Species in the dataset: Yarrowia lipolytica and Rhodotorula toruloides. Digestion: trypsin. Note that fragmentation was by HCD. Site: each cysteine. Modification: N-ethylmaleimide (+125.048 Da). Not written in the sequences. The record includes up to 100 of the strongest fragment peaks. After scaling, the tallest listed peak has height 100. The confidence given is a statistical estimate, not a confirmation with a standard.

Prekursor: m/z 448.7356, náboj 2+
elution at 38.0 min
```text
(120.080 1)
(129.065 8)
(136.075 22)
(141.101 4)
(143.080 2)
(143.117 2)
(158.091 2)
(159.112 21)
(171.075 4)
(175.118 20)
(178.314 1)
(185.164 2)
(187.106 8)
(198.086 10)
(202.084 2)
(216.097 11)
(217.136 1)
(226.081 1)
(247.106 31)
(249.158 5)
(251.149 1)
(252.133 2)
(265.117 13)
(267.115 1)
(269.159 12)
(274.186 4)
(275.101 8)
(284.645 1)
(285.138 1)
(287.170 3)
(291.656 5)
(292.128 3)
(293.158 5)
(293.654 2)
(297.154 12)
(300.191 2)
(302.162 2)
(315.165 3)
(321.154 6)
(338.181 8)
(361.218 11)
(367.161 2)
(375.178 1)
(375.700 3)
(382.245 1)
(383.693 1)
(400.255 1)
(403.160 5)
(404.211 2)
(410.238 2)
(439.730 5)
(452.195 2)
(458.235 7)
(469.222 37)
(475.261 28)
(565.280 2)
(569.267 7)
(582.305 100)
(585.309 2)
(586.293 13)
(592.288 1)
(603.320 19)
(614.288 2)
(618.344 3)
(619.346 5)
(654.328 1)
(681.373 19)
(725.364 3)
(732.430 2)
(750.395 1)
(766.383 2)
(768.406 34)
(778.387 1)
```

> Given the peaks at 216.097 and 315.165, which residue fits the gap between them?
With a residue mass of 99.068, valine (V) matches the gap of 99.068.

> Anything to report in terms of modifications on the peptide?
None to report.

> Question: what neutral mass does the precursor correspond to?
Multiplying (m/z − 1.00728) by 2 gives a neutral mass of 895.457 Da.

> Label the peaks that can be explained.
175.118	y1
338.181	y2
469.222	y3
582.305	y4
291.656	y4++
681.373	y5
768.406	y6
129.065	b2
216.097	b3
315.165	b4
158.091	y1-NH3
321.154	y2-NH3
452.195	y3-NH3
565.280	y4-NH3
750.395	y6-H2O
375.700	y6-H2O++
198.086	b3-H2O
297.154	b4-H2O
410.238	b5-H2O
287.170	a4
439.730	precursor-H2O++
159.112	internal SV-CO
187.106	internal SV
300.191	internal SVI
136.075	Imm-Y

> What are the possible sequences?
GASVIMYR (0.99)